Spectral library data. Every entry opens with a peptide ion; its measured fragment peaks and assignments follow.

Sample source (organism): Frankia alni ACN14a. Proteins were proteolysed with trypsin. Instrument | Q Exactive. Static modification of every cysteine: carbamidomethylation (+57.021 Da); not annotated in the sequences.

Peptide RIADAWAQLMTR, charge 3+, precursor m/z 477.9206
> 744.400, 100
> 183.149, 79
> 159.092, 49 imm(W)
> 527.294, 38 b5
> 130.065, 37
> 857.485, 34
> 175.119, 30 y1
> 456.256, 29 b4
> 520.292, 29 y4
> 648.350, 26 y5
> 713.373, 23 b6
> 407.208, 22 y3
> 211.144, 20
> 719.389, 19 y6
> 531.290, 19
> 631.324, 14 y5-NH3
> 120.081, 12
> 655.354, 12
> 345.225, 11
> 232.140, 11
> 687.380, 10
> 685.376, 10 a6
> 101.072, 10 imm(Q)
> 784.411, 9 b7
> 187.086, 9
> 315.673, 9 y5-H2O++
> 201.124, 8
> 276.166, 8 y2
> 630.353, 7
> 200.104, 7
> 473.286, 6
> 565.350, 6
> 756.417, 6 a7
> 187.144, 6
> 365.194, 6
> 627.360, 6
> 136.076, 6
> 912.469, 6 b8
> 396.262, 6
> 110.072, 6
> 645.359, 6
> 268.165, 6
> 658.395, 6
> 460.254, 5
> 283.176, 5
> 416.203, 5
> 559.320, 5
> 158.092, 5 y1-NH3
> 325.185, 5
> 596.315, 5
> 259.141, 4 y2-NH3
> 343.198, 4
> 197.128, 4
> 374.214, 4
> 129.102, 4
> 702.366, 4 y6-NH3
> 357.187, 4 b6++
> 684.349, 3
> 159.078, 3
> 157.133, 3
> 435.216, 3
> 773.407, 3
> 693.408, 3
> 585.314, 3
Assignment confidence: 99%

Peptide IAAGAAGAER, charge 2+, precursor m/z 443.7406
> 86.097, 100 imm(L/I)
> 185.129, 63 b2
> 157.134, 62 a2
> 702.353, 48 y8
> 631.316, 29 y7
> 503.257, 24 y5
> 432.220, 21 y4
> 175.119, 19 y1
> 773.390, 16 y9
> 200.103, 12 internal AAG
> 574.293, 10 y6
> 271.141, 10 internal AAGA
> 143.082, 6 internal AA
> 129.066, 6 internal AG
> 115.087, 6 internal AA-CO
> 70.066, 5
> 173.129, 5
> 256.165, 4 b3
> 120.081, 4
> 158.092, 4 y1-NH3
> 243.145, 4
> 586.329, 4
> 313.184, 3 b4
> 286.677, 3
> 155.081, 3
> 572.349, 3
> 165.102, 3
> 239.093, 3
> 69.070, 3
> 72.081, 3
> 112.087, 2 imm(R-NH3)
> 614.319, 2
> 415.192, 2 y4-NH3
> 110.071, 2
> 101.071, 2 internal AG-CO
> 211.144, 2
> 644.370, 1
> 356.228, 1
> 215.561, 1
> 252.130, 1 y5++
> 287.134, 1 y2-NH3
> 226.119, 1
> 578.258, 1
> 242.149, 1
> 269.122, 1
> 116.071, 1
> 129.102, 1
> 373.204, 1
Assignment confidence: 99%

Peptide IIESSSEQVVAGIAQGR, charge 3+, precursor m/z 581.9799
> 672.379, 100 y7
> 601.343, 94 y6
> 771.448, 48 y8
> 199.181, 42 a2
> 431.237, 41 y4
> 244.166, 32
> 143.118, 30 internal VA-CO
> 175.119, 29 y1
> 746.393, 26
> 874.415, 25 b8
> 171.113, 23 internal VA
> 129.102, 22
> 637.346, 21
> 227.176, 20 b2
> 710.882, 20
> 136.076, 19
> 120.081, 18
> 155.082, 15
> 544.324, 13 y5
> 973.483, 13 b9
> 870.518, 12 y9
> 661.024, 12
> 360.198, 11 y3
> 465.280, 10
> 226.155, 9
> 217.137, 9
> 604.325, 9
> 734.384, 8
> 232.140, 8 y2
> 394.721, 8
> 467.224, 8
> 191.118, 8
> 795.927, 8
> 127.087, 8
> 886.550, 7
> 822.436, 7
> 787.433, 7
> 432.234, 7
> 703.710, 7
> 147.113, 7
> 129.066, 6 internal AG
> 786.918, 6
> 1329.676, 6
> 173.092, 6
> 919.465, 6
> 199.071, 6
> 743.391, 6
> 763.385, 6
> 185.129, 6 internal IA
> 648.243, 6
> 169.133, 6
> 254.149, 5
> 599.301, 5 b6-H2O
> 157.134, 5 internal IA-CO
> 571.294, 5
> 200.102, 5 internal AQ
> 345.137, 5
> 513.309, 5
> 856.399, 5 b8-H2O
> 608.319, 5
> 171.148, 5
> 747.319, 5
> 356.216, 5 b3
> 523.779, 4
Assignment confidence: 99%

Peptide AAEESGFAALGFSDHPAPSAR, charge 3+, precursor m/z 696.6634
> 801.420, 100
> 964.485, 89
> 314.171, 72
> 185.129, 63
> 498.267, 51
> 629.375, 39
> 598.331, 39 y6
> 710.347, 32
> 664.378, 30
> 157.134, 30
> 611.796, 29
> 1077.570, 24
> 1141.539, 21 y11
> 735.391, 20 y7
> 201.087, 19
> 272.172, 18
> 513.245, 17
> 698.853, 17 y14++
> 744.401, 17
> 175.119, 16 y1
> 571.273, 16 y11++
> 663.334, 16 y13++
> 725.327, 15
> 558.337, 14
> 487.299, 13
> 430.241, 12 y4
> 627.815, 12 y12++
> 844.413, 11 y17++
> 215.139, 11
> 485.249, 10
> 1011.487, 10
> 1207.613, 10
> 427.257, 10
> 243.134, 10
> 272.124, 9 b3
> 937.450, 9 y9
> 948.425, 9 b20-H2O++
> 1254.628, 9 y12
> 1206.614, 9
> 416.260, 8
> 1125.532, 8
> 345.224, 7
> 259.092, 7
> 212.103, 7
> 249.160, 7
> 800.899, 7 y16++
> 277.156, 7
> 772.386, 6 y15++
> 155.081, 6
> 947.425, 6
> 399.265, 6
> 1325.666, 6 y13
> 506.243, 6
> 286.176, 6
> 197.128, 6
> 1084.520, 6 y10
> 1068.516, 6
> 1013.609, 6
> 241.082, 5
> 432.209, 5
> 1222.583, 5
> 205.098, 5
> 1025.562, 5
> 951.423, 5
Assignment confidence: 99%

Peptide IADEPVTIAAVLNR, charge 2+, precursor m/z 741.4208
> 1053.642, 100 y10
> 857.521, 51 y8
> 643.389, 43 y6
> 300.155, 39 b3
> 185.129, 23 b2
> 756.473, 22 y7
> 245.077, 21 internal DE
> 157.134, 19 a2
> 169.134, 18 internal PV-CO
> 175.119, 17 y1
> 572.353, 17 y5
> 159.091, 15
> 956.590, 14 y9
> 1297.712, 14 y12
> 197.129, 13 internal PV
> 120.081, 13
> 316.114, 12 internal ADE
> 136.076, 11
> 402.248, 10 y3
> 429.198, 10 b4
> 401.204, 10 a4
> 527.326, 9 y10++
> 187.144, 9 internal TI-CO
> 212.103, 9
> 501.314, 8 y4
> 678.395, 8
> 298.176, 8 internal PVT
> 280.166, 8 internal PVT-H2O
> 342.129, 7 internal DEP
> 1182.684, 7 y11
> 187.071, 7 internal AD
> 1080.567, 6
> 864.439, 6
> 418.241, 6
> 299.061, 6
> 760.927, 6
> 531.327, 6
> 1051.520, 6
> 217.081, 5 internal DE-CO
> 708.379, 5
> 233.165, 5
> 1368.764, 5
> 215.139, 5 internal TI
> 201.123, 4 internal VT
> 809.448, 4
> 289.161, 4 y2
> 110.072, 4
> 1266.658, 4
> 1079.571, 4
> 227.102, 4 internal EP
> 518.321, 4 y10-H2O++
> 129.103, 4
> 854.551, 4
> 744.397, 4
> 807.443, 4
> 863.442, 4
> 191.118, 4
> 1050.521, 4
> 1220.616, 3
> 830.422, 3
> 1165.557, 3
> 709.391, 3
> 526.252, 3 b5
> 393.245, 3
Assignment confidence: 99%

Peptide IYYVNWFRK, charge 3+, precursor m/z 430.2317
> 136.076, 100 imm(Y)
> 299.139, 30 internal YY-CO
> 750.404, 29 y5
> 235.144, 25 internal YV-CO
> 849.473, 18 y6
> 249.160, 16 a2
> 360.029, 15
> 187.144, 15
> 327.134, 11 internal YY
> 507.271, 10
> 344.976, 10
> 646.333, 10
> 175.119, 10
> 361.026, 9
> 636.362, 9 y4
> 120.081, 8 imm(F)
> 588.803, 8
> 450.282, 7 y3
> 506.771, 7 y7++
> 622.312, 7
> 415.036, 7
> 246.155, 7
> 485.250, 6
> 322.187, 6
> 733.373, 6 y5-NH3
> 251.102, 6
> 98.985, 6
> 359.028, 5
> 425.240, 5 y6++
> 263.139, 5 internal YV
> 531.303, 4
> 159.091, 4 imm(W)
> 413.077, 4
> 632.315, 4
> 832.450, 4 y6-NH3
> 208.953, 4
> 130.066, 4
> 157.134, 4
> 721.379, 4
> 588.302, 3 y8++
> 1012.533, 3 y7
> 375.706, 3 y5++
> 743.352, 3
> 377.191, 3
> 508.268, 3
> 167.055, 3
> 580.288, 3
> 604.305, 2
> 303.215, 2 y2
> 214.119, 2 internal VN
> 201.124, 2
> 342.019, 2
> 185.129, 2
> 158.092, 2
> 277.155, 2 b2
> 860.447, 2
> 660.316, 2
> 242.149, 2
> 119.050, 2
> 147.113, 2 y1
> 215.139, 2
> 149.045, 2
> 619.336, 2 y4-NH3
> 547.304, 2
Assignment confidence: 99%